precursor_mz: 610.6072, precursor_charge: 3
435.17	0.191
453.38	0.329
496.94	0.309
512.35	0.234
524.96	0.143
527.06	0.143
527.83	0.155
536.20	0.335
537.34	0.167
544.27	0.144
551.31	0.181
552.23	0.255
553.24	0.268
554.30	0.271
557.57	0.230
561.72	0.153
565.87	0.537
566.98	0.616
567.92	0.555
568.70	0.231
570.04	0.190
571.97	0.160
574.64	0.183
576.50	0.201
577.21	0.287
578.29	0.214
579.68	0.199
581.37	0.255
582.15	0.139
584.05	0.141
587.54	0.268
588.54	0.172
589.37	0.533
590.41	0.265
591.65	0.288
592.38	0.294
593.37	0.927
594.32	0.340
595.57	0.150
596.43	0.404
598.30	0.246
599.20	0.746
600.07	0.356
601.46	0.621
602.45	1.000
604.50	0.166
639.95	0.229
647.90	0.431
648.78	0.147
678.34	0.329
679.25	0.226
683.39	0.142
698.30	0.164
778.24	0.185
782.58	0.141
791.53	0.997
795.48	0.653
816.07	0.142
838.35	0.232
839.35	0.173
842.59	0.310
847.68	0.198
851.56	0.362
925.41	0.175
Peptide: VHWEPQQSC[+57.0215]AATQC[+57.0215]K
Probability: 0.99
Mods: carbamidomethylation on C9 and carbamidomethylation on C14 | Error: +0.7 ppm | Bond coverage: 7 of 14 | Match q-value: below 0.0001 | From protein: BMP-binding endothelial regulator protein (Bmper, Q8CJ69) | Residues: 616-630
Peak assignments:
435.17	0.191 = y3
453.38	0.329 = b7^2
496.94	0.309 = b8^2
512.35	0.234 = none
524.96	0.143 = none
527.06	0.143 = none
527.83	0.155 = none
536.20	0.335 = y4
537.34	0.167 = none
544.27	0.144 = none
551.31	0.181 = none
552.23	0.255 = b4
553.24	0.268 = none
554.30	0.271 = none
557.57	0.230 = none
561.72	0.153 = none
565.87	0.537 = none
566.98	0.616 = none
567.92	0.555 = none
568.70	0.231 = none
570.04	0.190 = none
571.97	0.160 = none
574.64	0.183 = none
576.50	0.201 = none
577.21	0.287 = none
578.29	0.214 = none
579.68	0.199 = none
581.37	0.255 = none
582.15	0.139 = none
584.05	0.141 = none
587.54	0.268 = none
588.54	0.172 = none
589.37	0.533 = none
590.41	0.265 = none
591.65	0.288 = none
592.38	0.294 = none
593.37	0.927 = none
594.32	0.340 = none
595.57	0.150 = none
596.43	0.404 = none
598.30	0.246 = none
599.20	0.746 = none
600.07	0.356 = none
601.46	0.621 = none
602.45	1.000 = none
604.50	0.166 = none
639.95	0.229 = y11^2
647.90	0.431 = b11^2
648.78	0.147 = none
678.34	0.329 = y6
679.25	0.226 = none
683.39	0.142 = none
698.30	0.164 = b12^2
778.24	0.185 = none
782.58	0.141 = none
791.53	0.997 = none
795.48	0.653 = none
816.07	0.142 = none
838.35	0.232 = y7
839.35	0.173 = none
842.59	0.310 = b14^2
847.68	0.198 = none
851.56	0.362 = none
925.41	0.175 = y8

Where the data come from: The sample under study is from Mus musculus. The sample: material: pulmonary artery smooth muscle cells; treatment: hypoxia. The sample was digested using trypsin. Instrument | Orbitrap Fusion ETD. Fragments were measured at unit resolution, so match them within 0.5 m/z.